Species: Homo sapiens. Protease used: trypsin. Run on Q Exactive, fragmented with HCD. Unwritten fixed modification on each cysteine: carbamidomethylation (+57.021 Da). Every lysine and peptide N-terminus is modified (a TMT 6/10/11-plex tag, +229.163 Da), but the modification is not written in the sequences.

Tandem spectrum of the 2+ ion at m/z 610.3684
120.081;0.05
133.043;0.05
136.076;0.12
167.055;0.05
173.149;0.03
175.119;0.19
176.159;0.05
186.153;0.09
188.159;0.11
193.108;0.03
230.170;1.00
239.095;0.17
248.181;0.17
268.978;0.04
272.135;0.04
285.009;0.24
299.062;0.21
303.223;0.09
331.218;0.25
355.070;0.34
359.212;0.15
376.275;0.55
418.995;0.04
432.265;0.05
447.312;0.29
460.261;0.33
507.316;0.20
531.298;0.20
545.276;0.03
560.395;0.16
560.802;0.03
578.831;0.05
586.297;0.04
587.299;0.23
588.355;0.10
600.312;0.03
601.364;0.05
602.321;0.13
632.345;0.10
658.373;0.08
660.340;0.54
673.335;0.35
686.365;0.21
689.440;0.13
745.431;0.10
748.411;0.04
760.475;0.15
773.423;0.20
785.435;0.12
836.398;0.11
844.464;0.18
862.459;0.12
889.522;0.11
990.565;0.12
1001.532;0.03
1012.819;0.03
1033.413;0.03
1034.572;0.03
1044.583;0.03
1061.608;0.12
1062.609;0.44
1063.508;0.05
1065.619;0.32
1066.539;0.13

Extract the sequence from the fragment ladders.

In neutral form, the 2+ precursor at m/z 610.3684 has a mass of 1218.722 Da.

y series, C-terminal end first, starting from the mass of water plus a proton (19.018):
y1 376.275: +357.257 = K(+229.16)
y2 447.312: +71.037 = A
y3 560.395: +113.083 = L/I
y4 689.440: +129.045 = E
y5 760.475: +71.035 = A
y6 889.522: +129.047 = E
Delta mass, final y ion to intact peptide (MH+): 330.21 = T with the terminal +229.16

In the b series, reading runs from the N-terminus and begins at a proton (1.007):
b1 331.218: +330.211 = T with the terminal +229.16
b2 460.261: +129.043 = E
b3 531.298: +71.037 = A
b4 660.340: +129.042 = E
b5 773.423: +113.083 = L/I
b6 844.464: +71.041 = A
Remainder from the last b ion to MH+ minus water: 357.25 = K(+229.16)

This spectrum was matched to TEAELAK, which has a computed mass of 1218.723 Da. Note that the steps do not separate L from I.

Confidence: 0.99
Matched peaks: 230.170 [cleaved tag]; 303.223 [a1]; 331.218 [b1]; 376.275 [y1]; 432.265 [a2]; 447.312 [y2]; 460.261 [b2]; 531.298 [b3]; 560.395 [y3]; 601.364 [prec-H2O²⁺]; 632.345 [a4]; 660.340 [b4]; 689.440 [y4]; 745.431 [a5]; 760.475 [y5]; 773.423 [b5]; 844.464 [b6]; 889.522 [y6]
Apparently also in the isolation window: ENNVVFNR (2+), giving 175.119 [y1]; 587.299 [b3]; 686.365 [b4]; 748.411 [y6]; 785.435 [b5]; 862.459 [y7]